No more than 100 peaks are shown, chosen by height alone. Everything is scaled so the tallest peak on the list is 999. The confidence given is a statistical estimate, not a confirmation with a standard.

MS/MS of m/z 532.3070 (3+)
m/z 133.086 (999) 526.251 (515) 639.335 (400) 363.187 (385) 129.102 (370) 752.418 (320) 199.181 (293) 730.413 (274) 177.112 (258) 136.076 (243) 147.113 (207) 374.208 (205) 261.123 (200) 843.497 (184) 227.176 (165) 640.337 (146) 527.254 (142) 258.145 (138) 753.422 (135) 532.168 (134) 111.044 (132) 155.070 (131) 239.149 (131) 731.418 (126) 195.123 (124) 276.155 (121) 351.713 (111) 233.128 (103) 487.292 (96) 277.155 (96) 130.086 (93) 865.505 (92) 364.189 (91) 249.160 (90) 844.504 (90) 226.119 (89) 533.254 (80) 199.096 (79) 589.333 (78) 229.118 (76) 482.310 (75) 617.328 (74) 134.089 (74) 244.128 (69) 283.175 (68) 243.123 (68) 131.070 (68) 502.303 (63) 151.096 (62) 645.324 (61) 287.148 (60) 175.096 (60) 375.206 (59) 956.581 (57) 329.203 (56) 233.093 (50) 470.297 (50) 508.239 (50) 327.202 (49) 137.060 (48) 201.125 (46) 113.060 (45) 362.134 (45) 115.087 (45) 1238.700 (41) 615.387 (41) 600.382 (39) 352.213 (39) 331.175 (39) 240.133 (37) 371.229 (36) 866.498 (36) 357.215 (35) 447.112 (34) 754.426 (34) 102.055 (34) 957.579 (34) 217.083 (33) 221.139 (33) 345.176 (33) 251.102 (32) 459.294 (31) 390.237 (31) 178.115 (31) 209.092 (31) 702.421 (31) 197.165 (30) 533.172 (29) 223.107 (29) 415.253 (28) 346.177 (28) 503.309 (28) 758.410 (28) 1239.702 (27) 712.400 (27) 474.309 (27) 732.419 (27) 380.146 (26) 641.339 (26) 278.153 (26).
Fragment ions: 147.113 = y1 +K, 276.155 = y2 +E, 363.187 = y3 +S, 526.251 = y4 +Y, 639.335 = y5 +I, 752.418 = y6 +L, 865.505 = y7 +L, 1238.700 = y10 +PYL, 229.118 = b2 +ID, 357.215 = b3 +K, 617.328 = b5 +PY, 730.413 = b6 +L, 843.497 = b7 +L, 956.581 = b8 +L, 129.102 = y1-H2O, 130.086 = y1-NH3, 258.145 = y2-H2O, 345.176 = y3-H2O, 508.239 = y4-H2O, 712.400 = b6-H2O, 201.125 = a2, 589.333 = a5, 702.421 = a6, 346.177 = internal IYS-H2O, 362.134 = internal YSE-H2O, 364.189 = internal IYS, 374.208 = internal PYL, 380.146 = internal YSE, 390.237 = internal YLL, 487.292 = internal PYLL, 502.303 = internal KPYL, 102.055 = Imm-E, 136.076 = Imm-Y, 503.309 = internal KPYL isotope, 527.254 = y4 isotope, 640.337 = y5 isotope, 641.339 = y5 2nd isotope, 731.418 = b6 isotope, 732.419 = b6 2nd isotope, 753.422 = y6 isotope, 754.426 = y6 2nd isotope, 844.504 = b7 isotope, 957.579 = b8 isotope, 1239.702 = y10 isotope
First choice: IDKPYLLLIYSEK 99%
PTMs: none
Formula: C77H123N15O21
Calculated monoisotopic mass: 1593.9018 Da
Mass error: -1.6 ppm
Bonds covered: 10 of 12
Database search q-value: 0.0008
Organism: Homo sapiens

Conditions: The sample comes from Homo sapiens. Tape-stripped stratum corneum; RapiGest extraction with sonication and heating, TCEP reduction, iodoacetamide alkylation, trypsin digestion, Oasis HLB desalting; label-free LC-MS/MS on Q Exactive. Sample details: material: skin stratum corneum (tape strip); clinical group: normal skin. The proteins underwent trypsin digestion. Instrument: Q Exactive (fragmentation by HCD).